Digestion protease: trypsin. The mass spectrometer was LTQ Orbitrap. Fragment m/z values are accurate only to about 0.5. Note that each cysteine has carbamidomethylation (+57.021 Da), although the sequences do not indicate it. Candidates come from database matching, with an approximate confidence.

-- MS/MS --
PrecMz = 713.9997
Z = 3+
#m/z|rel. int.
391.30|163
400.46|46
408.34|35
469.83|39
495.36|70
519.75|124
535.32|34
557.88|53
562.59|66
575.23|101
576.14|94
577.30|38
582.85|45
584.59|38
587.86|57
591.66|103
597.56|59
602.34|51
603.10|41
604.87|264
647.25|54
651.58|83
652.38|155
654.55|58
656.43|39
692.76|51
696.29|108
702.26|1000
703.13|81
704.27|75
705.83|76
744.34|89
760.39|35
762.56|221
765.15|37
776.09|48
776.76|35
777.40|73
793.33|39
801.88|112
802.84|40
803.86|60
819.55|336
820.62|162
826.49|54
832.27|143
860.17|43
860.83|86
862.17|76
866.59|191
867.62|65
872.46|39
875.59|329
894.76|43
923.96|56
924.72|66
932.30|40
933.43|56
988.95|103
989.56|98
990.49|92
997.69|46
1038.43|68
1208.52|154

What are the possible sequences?
1) QDYADLANM[Oxidation]LGLGGNTVDEK - very high

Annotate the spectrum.
y3 391.30, y5 591.66, y7 762.56, y8 819.55, y10 989.56, y10(2+) 495.36, y16(2+) 832.27, b7 777.40, b9 1038.43, b11 1208.52, b11(2+) 604.87, b17(2+) 875.59, y7-H2O 744.34, b5-H2O 575.23, b7-NH3 760.39, b12-H2O(2+) 652.38, b17-H2O(2+) 866.59, y8 iso1 820.62